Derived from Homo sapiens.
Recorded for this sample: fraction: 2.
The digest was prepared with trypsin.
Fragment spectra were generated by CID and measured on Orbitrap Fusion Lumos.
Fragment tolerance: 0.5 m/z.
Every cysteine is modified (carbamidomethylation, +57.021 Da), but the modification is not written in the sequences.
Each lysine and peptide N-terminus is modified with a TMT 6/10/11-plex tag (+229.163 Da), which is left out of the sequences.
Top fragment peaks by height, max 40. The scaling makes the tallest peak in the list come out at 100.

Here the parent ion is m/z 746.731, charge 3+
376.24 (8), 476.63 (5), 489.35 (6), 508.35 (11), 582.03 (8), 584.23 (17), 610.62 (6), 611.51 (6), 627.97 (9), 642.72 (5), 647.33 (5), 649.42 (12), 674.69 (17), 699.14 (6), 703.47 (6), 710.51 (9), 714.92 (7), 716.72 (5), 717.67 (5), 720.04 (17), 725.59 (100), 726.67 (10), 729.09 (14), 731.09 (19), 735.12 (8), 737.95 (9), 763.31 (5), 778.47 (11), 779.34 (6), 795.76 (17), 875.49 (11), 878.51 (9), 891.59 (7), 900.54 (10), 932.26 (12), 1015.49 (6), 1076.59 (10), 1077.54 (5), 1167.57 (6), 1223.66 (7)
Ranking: {"M[Oxidation]LGYPAHFGQLECLK": "near certain"}
Chemical formula: C96[13C]8H162N22[15N]2O26S2
Share of listed intensity explained: 41%
Backbone bonds with an ion: 10 of 14
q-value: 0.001
Source protein: AP-1 complex subunit gamma-1 (AP1G1, O43747)
Residues: 58-72
Neutral mass: 2237.171 Da
Cleavage: one end was not made by the enzyme
Residues the ladder does not order: M1-Y4, P5-A6
Peak labels:
376.24 8 y1
476.63 5 ?
489.35 6 y2
508.35 11 b7^2
582.03 8 b8^2
584.23 17 ?
610.62 6 b9^2
611.51 6 ?
627.97 9 ?
642.72 5 ?
647.33 5 ?
649.42 12 y3
674.69 17 b10^2
699.14 6 ?
703.47 6 ?
710.51 9 b4
714.92 7 ?
716.72 5 ?
717.67 5 ?
720.04 17 ?
725.59 100 ?
726.67 10 ?
729.09 14 ?
731.09 19 b11^2
735.12 8 ?
737.95 9 ?
763.31 5 ?
778.47 11 y4
779.34 6 y4 13C
795.76 17 b12^2
875.49 11 ?
878.51 9 b6
891.59 7 y5
900.54 10 ?
932.26 12 b14^2
1015.49 6 b7
1076.59 10 y7
1077.54 5 y7 13C
1167.57 6 ?
1223.66 7 y8